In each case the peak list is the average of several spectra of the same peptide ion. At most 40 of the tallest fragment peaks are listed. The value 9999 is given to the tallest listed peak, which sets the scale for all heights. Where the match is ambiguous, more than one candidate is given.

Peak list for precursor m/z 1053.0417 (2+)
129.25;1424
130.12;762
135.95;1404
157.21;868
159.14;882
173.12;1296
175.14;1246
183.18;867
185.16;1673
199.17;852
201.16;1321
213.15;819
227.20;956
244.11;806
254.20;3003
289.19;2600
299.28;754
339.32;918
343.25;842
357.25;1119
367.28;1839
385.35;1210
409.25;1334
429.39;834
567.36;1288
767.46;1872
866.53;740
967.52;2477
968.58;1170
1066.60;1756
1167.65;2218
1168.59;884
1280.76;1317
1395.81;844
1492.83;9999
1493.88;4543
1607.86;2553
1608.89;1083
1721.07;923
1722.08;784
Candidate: LASILDPDLTVTVAEYDGGR
Confidence: 0.99
Formula: C92H149N23O33
Calculated monoisotopic mass: 2104.0688 Da
Bond coverage: 14 of 19
Residues whose order the peaks leave open: L1-A2, S3-I4, A14-E15, Y16-D17
Ions assigned: 175.14 y1, 289.19 y3, 567.36 y5, 767.46 y7, 866.53 y8, 967.52 y9, 1066.60 y10, 1167.65 y11, 1280.76 y12, 1395.81 y13, 1492.83 y14, 1607.86 y15, 1721.07 y16, 185.16 b2, 385.35 b4, 254.20 b3-H2O, 367.28 b4-H2O, 357.25 a4, 157.21 a2 or y1-H2O, 968.58 y9 isotope, 1168.59 y11 isotope, 1493.88 y14 isotope, 1608.89 y15 isotope, 1722.08 y16 isotope

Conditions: Source organism: Zea mays. Fragmentation | HCD. Low-resolution MS/MS; allow 0.5 m/z on fragment masses.